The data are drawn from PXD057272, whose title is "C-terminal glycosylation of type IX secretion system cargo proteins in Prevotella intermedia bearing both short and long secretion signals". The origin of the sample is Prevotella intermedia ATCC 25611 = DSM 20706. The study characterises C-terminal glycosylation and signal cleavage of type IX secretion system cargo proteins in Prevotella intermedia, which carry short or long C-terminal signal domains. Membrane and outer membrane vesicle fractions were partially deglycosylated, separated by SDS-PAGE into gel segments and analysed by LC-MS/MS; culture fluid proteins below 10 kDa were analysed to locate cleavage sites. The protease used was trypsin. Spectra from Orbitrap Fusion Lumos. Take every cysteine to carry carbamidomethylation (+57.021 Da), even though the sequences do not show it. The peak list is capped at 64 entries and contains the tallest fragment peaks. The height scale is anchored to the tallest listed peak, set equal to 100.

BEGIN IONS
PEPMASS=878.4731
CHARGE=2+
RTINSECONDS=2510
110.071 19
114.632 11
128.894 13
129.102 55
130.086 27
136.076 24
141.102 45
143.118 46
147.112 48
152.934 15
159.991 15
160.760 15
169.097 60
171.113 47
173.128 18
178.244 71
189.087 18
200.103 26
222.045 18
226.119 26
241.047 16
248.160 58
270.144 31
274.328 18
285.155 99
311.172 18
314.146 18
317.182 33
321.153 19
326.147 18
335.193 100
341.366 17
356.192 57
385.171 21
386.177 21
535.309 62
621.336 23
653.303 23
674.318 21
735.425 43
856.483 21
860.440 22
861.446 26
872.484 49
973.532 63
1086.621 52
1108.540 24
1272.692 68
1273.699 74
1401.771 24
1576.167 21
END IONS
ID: GLNAQWLTHSLSISTK
Confidence: 99%
PTMs: none
Intensity explained: 62%
Backbone bonds with an ion: 12 of 15
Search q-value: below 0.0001
Peak annotations: y1 +K (147.112), y2 +T (248.160), y3 +S (335.193), y5 +SI (535.309), y7 +SL (735.425), y8 +H (872.484), y9 +T (973.532), y10 +L (1086.621), y11 +W (1272.692), b2 +GL (171.113), b3 +N (285.155), b4 +A (356.192), y1-H2O (129.102), y1-NH3 (130.086), y3-H2O (317.182), b6-NH3 (653.303), a2 (143.118), internal-ST (189.087), internal-AQ (200.103), internal-NAQ (314.146), internal-THS (326.147), Imm-H (110.071), y11 13C (1273.699)